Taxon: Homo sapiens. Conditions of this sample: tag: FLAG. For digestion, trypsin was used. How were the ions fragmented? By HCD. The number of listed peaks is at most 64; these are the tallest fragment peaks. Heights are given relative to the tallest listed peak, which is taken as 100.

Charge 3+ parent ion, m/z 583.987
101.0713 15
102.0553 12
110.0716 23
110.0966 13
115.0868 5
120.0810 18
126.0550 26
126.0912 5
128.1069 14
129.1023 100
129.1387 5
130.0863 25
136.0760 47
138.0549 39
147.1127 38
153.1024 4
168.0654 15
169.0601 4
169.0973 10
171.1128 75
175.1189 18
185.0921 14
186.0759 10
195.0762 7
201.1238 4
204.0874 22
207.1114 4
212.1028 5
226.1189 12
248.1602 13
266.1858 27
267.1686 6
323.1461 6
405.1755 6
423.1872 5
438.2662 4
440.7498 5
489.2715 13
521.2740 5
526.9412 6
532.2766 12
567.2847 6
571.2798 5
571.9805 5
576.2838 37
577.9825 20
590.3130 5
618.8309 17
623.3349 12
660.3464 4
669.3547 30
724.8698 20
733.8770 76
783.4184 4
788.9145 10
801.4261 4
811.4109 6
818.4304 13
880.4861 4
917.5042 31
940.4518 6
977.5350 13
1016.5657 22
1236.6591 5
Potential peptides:
#1 [Acetyl]-LKETGYVVERPSTTK: 99%
Modified residues: acetylation on the N-terminus; Formula: C77H128N20O26; Matched intensity: 52%; Backbone bonds with an ion: 8 of 14; Protein match: Bcl-2-associated transcription factor 1 (BCLAF1, Q9NYF8); Species: Homo sapiens; Precursor neutral mass: 1748.939 Da; Order not shown by the fragments: L1-K2, G5-Y6, E9-T13
Fragment ions: immonium E (102.0553), a(1) (128.1069), y(1)-H2O (129.1023), y(1)-NH3 (130.0863), immonium Y (136.0760), y(1) (147.1127), int PS (185.0921), y(2) (248.1602), b(2)-H2O (266.1858), b(2)-NH3 (267.1686), parent-H2O^3+ (577.9825), y(11)^2+ (618.8309), y(12)-H2O^2+ (660.3464), y(12)^2+ (669.3547), y(13)-H2O^2+ (724.8698), y(13)^2+ (733.8770), y(14)-H2O^2+ (788.9145), y(7) (818.4304), y(8) (917.5042), y(9) (1016.5657), y(11) (1236.6591)